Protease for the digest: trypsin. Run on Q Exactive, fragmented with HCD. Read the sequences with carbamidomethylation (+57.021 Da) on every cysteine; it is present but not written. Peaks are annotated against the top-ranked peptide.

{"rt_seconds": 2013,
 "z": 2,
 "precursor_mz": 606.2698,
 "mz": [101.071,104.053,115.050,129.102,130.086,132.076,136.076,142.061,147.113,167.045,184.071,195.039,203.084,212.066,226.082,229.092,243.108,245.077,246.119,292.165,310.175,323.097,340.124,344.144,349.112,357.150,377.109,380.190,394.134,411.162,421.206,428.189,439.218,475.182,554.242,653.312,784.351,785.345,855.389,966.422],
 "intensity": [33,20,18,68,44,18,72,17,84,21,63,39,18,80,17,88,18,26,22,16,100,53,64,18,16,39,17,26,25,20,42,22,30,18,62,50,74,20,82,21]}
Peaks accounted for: y1 +K 147.11 | y2 +Y 310.18 | y3 +E 439.22 | y4 +D 554.24 | y5 +V 653.31 | y6 +M 784.35 | y7 +A 855.39 | b2 +NN 229.09 | b3 +Q 357.15 | b4 +A 428.19 | y1-H2O 129.10 | y1-NH3 130.09 | y2-H2O 292.17 | y3-H2O 421.21 | y8-NH3 966.42 | b2-NH3 212.07 | b3-NH3 340.12 | b4-NH3 411.16 | int. AM 203.08 | int. NQ 243.11 | int. DE 245.08 | int. VDE 344.14 | int. MVDE 475.18 | imm(Q) 101.07 | imm(M) 104.05 | imm(Y) 136.08
Possible sequences:
1. NNQAMVDEYK, firm, 99%
Modifications: none
Formula: C50H78N14O19S
Error: -3.1 ppm
Explained intensity: 76%
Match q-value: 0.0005
Order taken from the database: none